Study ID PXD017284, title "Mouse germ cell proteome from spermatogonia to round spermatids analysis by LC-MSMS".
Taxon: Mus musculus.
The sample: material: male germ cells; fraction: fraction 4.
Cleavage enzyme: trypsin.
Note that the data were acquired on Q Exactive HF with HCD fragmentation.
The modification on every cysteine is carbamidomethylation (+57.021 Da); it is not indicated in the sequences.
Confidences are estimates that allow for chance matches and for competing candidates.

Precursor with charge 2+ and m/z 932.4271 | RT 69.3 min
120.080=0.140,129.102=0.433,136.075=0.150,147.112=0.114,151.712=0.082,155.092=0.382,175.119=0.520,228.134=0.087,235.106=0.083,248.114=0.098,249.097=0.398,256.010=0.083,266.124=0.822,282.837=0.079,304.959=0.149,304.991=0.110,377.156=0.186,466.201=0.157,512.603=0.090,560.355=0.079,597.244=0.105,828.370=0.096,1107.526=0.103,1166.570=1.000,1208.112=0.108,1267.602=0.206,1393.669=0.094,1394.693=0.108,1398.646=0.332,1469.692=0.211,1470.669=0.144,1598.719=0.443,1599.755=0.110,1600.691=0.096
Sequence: HQEAMTPAGLAFFQCR [near certain]
Formula: C81H122N24O23S2 | Calculated monoisotopic mass: 1862.8556 Da | Intensity explained: 65% | Backbone bonds with an ion: 8 of 15 | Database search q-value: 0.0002 | From protein: Large ribosomal subunit protein mL38 (Mrpl38, Q8K2M0) | Protein positions: 307-322 | Organism: Mus musculus
Fragment annotation:
immonium F 120.080
y1 175.119
b2-H2O 248.114
b2-NH3 249.097
b2 266.124
b3-H2O 377.156
b4 466.201
b5 597.244
y6 828.370
b11 1107.526
y10 1166.570
y11 1267.602
y12 1398.646
y13 1469.692
y14 1598.719